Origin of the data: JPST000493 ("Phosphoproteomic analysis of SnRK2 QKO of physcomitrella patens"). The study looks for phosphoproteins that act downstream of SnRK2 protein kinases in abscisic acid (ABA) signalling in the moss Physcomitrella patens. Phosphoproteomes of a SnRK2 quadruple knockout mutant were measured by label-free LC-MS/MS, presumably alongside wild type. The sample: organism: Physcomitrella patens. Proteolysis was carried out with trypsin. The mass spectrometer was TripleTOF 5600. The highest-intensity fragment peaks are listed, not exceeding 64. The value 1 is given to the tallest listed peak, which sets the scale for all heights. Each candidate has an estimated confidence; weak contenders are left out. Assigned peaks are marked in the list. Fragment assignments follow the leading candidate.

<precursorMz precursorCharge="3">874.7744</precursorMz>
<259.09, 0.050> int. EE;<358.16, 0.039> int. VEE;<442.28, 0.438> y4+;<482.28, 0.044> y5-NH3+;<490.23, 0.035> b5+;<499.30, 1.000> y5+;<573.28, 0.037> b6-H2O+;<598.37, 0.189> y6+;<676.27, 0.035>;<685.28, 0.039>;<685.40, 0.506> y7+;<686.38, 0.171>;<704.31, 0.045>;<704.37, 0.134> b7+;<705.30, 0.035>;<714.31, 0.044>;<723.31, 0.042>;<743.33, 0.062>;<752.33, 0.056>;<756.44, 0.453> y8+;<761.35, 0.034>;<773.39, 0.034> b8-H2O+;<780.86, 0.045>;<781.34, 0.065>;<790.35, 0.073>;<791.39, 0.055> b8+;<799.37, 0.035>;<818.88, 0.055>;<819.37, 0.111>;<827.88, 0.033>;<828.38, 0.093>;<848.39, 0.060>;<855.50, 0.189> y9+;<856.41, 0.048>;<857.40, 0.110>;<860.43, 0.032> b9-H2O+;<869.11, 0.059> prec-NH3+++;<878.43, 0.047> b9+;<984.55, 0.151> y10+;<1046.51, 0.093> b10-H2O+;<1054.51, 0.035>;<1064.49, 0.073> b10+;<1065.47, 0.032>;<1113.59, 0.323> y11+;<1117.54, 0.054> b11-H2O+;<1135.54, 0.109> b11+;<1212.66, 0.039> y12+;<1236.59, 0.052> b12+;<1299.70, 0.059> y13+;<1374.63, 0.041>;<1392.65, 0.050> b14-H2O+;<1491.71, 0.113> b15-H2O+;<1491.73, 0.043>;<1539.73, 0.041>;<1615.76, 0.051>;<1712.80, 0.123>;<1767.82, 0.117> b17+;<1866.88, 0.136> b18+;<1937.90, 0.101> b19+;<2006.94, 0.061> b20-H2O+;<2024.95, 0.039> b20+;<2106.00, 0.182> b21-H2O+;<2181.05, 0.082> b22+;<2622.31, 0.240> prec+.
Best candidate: AGTIM(+15.99)TLSSWATSSVEEVASVGPGIR (prob. 99%)
Elemental formula: C112H184N30O40S; Calculated monoisotopic mass: 2621.3007 Da; Measured neutral mass: 2621.301 Da; Order not fixed by the main ion series: A1-M5, T6-L7, P23-R26